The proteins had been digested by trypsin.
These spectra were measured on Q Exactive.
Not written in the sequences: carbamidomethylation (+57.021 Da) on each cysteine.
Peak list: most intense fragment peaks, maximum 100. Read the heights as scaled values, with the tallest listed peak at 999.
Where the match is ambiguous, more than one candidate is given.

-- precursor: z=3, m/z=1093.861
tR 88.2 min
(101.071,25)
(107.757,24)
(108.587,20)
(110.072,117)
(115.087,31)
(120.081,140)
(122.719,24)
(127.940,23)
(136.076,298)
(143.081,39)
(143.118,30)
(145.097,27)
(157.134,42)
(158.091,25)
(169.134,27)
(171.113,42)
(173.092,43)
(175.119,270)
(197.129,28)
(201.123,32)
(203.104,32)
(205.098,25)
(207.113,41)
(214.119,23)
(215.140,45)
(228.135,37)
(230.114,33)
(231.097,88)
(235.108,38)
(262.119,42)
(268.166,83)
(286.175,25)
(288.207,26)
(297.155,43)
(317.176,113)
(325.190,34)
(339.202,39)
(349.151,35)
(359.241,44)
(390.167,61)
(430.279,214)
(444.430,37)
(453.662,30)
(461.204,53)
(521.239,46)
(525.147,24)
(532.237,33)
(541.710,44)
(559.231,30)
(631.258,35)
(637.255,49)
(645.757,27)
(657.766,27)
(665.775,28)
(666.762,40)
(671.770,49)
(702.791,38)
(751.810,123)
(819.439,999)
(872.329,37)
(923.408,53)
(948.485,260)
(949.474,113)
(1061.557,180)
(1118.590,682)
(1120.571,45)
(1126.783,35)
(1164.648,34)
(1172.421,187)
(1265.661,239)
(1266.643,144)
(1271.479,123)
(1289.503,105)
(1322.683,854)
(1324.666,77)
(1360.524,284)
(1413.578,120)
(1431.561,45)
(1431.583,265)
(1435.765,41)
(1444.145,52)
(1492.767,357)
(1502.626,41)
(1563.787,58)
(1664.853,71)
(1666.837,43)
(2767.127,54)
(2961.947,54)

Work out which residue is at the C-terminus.
Arginine, written R.

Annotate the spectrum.
| m/z | ion |
|---|---|
| 175.12 | y1 |
| 288.21 | y2 |
| 359.24 | y3 |
| 430.28 | y4 |
| 819.44 | y7 |
| 948.49 | y8 |
| 1061.56 | y9 |
| 1118.59 | y10 |
| 1265.66 | y11 |
| 1322.68 | y12 |
| 1435.77 | y13 |
| 1492.77 | y14 |
| 1563.79 | y15 |
| 1664.85 | y16 |
| 231.10 | b2 |
| 872.33 | b7 |
| 1289.50 | b11 |
| 1360.52 | b12 |
| 1431.58 | b13 |
| 1502.63 | b14 |
| 751.81 | b14++ |
| 158.09 | y1-NH3 |
| 1172.42 | b10-H2O |
| 1271.48 | b11-H2O |
| 671.77 | b12-H2O++ |
| 1413.58 | b13-H2O |
| 203.10 | a2 |
| 115.09 | internal AA-CO |
| 143.08 | internal AA |
| 143.12 | internal VA-CO |
| 145.10 | internal TA-CO |
| 171.11 | internal VA |
| 173.09 | internal TA |
| 197.13 | internal IT-H2O |
| 201.12 | internal TV |
| 205.10 | internal GF |
| 214.12 | internal AAA |
| 215.14 | internal IT |
| 228.14 | internal GLG |
| 230.11 | internal TAG |
| 262.12 | internal GFG |
| 268.17 | internal AIT-H2O |
| 286.18 | internal AIT |
| 390.17 | internal EPY |
| 461.20 | internal PYEA |
| 110.07 | imm(H) |
| 120.08 | imm(F) |
| 136.08 | imm(Y) |

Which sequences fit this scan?
1) TEWTHGCGCTVAAAITAGLGFGLEPYEAALR, 0.99

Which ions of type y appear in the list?
y1, y2, y3, y4, y7, y8, y9, y10, y11, y12, y13, y14, y15 and y16.

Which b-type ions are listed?
b2, b7, b11, b12, b13 and b14.